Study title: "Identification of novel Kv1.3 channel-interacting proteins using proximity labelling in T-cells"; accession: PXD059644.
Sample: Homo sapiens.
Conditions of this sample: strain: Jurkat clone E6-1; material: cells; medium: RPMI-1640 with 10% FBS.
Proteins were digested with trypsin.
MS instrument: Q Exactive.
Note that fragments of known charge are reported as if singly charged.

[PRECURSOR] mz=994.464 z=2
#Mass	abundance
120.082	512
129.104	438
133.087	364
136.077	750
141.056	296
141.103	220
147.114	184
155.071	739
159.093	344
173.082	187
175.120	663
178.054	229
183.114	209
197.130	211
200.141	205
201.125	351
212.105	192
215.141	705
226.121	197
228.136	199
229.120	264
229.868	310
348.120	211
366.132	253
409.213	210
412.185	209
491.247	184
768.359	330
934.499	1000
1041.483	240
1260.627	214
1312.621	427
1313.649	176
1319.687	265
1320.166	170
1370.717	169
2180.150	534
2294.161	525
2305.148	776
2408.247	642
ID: DLNSFEQLC[Carbamidomethyl]INYTNEK (confidence 75%)
Fragment ions: 120.082 (immonium F), 129.104 (y(1)-H2O), 136.077 (immonium Y), 147.114 (y(1)), 201.125 (a(2)), 229.120 (b(2)), 412.185 (b(4)-H2O), 491.247 (y(4)), 768.359 (y(6)), 1041.483 (y(8))